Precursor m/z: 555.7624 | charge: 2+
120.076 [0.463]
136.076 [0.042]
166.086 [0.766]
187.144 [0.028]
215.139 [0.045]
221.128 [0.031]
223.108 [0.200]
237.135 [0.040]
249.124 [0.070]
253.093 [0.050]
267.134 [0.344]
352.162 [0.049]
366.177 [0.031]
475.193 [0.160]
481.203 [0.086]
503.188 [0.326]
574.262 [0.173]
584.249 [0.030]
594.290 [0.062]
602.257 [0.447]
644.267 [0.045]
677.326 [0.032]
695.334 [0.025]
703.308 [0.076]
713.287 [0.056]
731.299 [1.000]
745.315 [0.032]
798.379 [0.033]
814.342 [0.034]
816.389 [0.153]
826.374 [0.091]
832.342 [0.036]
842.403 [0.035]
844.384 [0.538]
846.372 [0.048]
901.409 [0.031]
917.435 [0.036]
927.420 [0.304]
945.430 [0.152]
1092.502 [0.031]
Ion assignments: imm(Y) (136.076) | y1 (166.086) | internal LT-CO (187.144) | internal LT (215.139) | a2 (223.108) | internal HV (237.135) | y2-H2O (249.124) | internal DH (253.093) | y2 (267.134) | internal DHV (352.162) | internal HVE (366.177) | a4 (475.193) | internal DHVE (481.203) | b4 (503.188) | a5 (574.262) | b5-H2O (584.249) | b5 (602.257) | a6 (703.308) | b6-H2O (713.287) | b6 (731.299) | a7 (816.389) | b7-H2O (826.374) | y7-H2O (842.403) | b7 (844.384) | a8 (917.435) | b8-H2O (927.420) | b8 (945.430)
Top candidate: SYDHVELTF
How sure: near certain
Chemical formula: C51H71N11O17
Bonds covered: 5 of 8
Species: Homo sapiens

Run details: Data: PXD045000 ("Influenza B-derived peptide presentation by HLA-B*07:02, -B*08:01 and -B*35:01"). Species: Homo sapiens. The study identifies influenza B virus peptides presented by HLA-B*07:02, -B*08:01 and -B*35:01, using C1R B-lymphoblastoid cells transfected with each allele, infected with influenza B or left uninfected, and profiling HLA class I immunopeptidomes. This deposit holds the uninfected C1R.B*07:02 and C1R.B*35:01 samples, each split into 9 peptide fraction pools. Sample details: strain: C1R.B*35:01; material: B-lymphoblastoid cells; genotype: transfected with HLA-B*35:01; treatment: uninfected; extract: HLA class I peptides immunopurified with W6/32 antibody; fraction: pool 4. Protease: none. Spectra from Q Exactive.